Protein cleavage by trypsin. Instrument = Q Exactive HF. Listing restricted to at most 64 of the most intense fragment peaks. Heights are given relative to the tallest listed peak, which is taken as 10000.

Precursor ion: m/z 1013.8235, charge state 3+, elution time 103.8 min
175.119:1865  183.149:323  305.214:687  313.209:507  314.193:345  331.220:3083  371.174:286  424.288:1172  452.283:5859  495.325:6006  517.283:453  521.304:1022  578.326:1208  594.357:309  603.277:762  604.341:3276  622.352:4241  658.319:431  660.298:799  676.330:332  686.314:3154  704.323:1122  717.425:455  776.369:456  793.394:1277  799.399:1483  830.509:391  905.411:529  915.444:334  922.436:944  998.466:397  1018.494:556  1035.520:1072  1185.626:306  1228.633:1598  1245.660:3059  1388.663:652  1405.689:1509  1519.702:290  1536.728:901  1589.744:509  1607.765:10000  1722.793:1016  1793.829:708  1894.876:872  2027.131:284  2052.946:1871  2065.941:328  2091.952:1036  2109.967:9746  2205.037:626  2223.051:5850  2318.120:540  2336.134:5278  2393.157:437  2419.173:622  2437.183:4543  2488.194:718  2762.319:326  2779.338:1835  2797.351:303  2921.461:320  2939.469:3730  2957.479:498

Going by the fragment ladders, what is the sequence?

A precursor at m/z 1013.8235 with charge 3+ means a neutral mass of 3038.449 Da.

Reading the y ions from the C-terminus, with water plus a proton (19.018) as the start:
y1 175.119: +156.101 = R
y2 331.220: +156.101 = R
y? 517.283: +186.063 = a gap that may be W, or A + D, or E + G (this step gives no order)
y? 793.394: +276.111 = a gap that may be E + F (this step gives no order)
y? 922.436: +129.042 = E
y? 1035.520: +113.084 = L/I
y? 1245.660: +210.140 = a gap that may be L/I + P (this step gives no order)
y? 1405.689: +160.029 = C(+57.02)
y? 1536.728: +131.039 = M
y? 1607.765: +71.037 = A
y? 1722.793: +115.028 = D
y? 1793.829: +71.036 = A
y? 1894.876: +101.047 = T
y? 2052.946: +158.070 = a gap that may be A + S, or G + T (this step gives no order)
y? 2109.967: +57.021 = G
y? 2223.051: +113.084 = L/I
y? 2336.134: +113.083 = L/I
y? 2437.183: +101.049 = T
The last y ion falls 602.27 short of MH+, which corresponds to unidentified residues

b ions read from the N-terminal end; the starting point is a proton (1.007):
b1 452.283: +451.276 = F with the terminal +304.21
b2 603.277: +150.994 = C(+47.98)
b3 704.323: +101.046 = T

That gives (+304.21)-FC(+47.98)TLLG(158.070 Da)TADAMC(+57.02)(210.140 Da)LE(276.111 Da)(186.063 Da)RR; these steps do not settle the rest. Each L may be isoleucine.

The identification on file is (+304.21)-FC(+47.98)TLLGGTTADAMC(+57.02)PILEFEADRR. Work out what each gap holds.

The gap of 158.070 is GT, calculated 158.069.
The gap of 210.140 is PI, calculated 210.137.
The gap of 276.111 is FE, calculated 276.111.
The gap of 186.063 is AD, calculated 186.064.
Whole peptide: calculated 3038.447 Da, measured 3038.449.

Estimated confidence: 0.90
Peak identities:
- 175.12: y(1)
- 305.21: whole tag
- 313.21: y(2)-H2O
- 314.19: y(2)-NH3
- 331.22: y(2)
- 371.17: int C(+57.02)PI
- 424.29: a(1)
- 452.28: b(1)
- 517.28: y(4)
- 603.28: b(2)
- 676.33: a(3)
- 686.31: b(3)-H2O
- 704.32: b(3)
- 776.37: y(6)-NH3
- 793.39: y(6)
- 799.40: b(4)-H2O
- 905.41: y(7)-NH3
- 922.44: y(7)
- 998.47: y(17)^2
- 1018.49: y(8)-NH3
- 1035.52: y(8)
- 1245.66: y(10)
- 1388.66: y(11)-NH3
- 1405.69: y(11)
- 1519.70: y(12)-NH3
- 1536.73: y(12)
- 1589.74: y(13)-H2O
- 1607.77: y(13)
- 1722.79: y(14)
- 1793.83: y(15)
- 1894.88: y(16)
- 2052.95: y(18)
- 2091.95: y(19)-H2O
- 2109.97: y(19)
- 2205.04: y(20)-H2O
- 2223.05: y(20)
- 2318.12: y(21)-H2O
- 2336.13: y(21)
- 2419.17: y(22)-H2O
- 2437.18: y(22)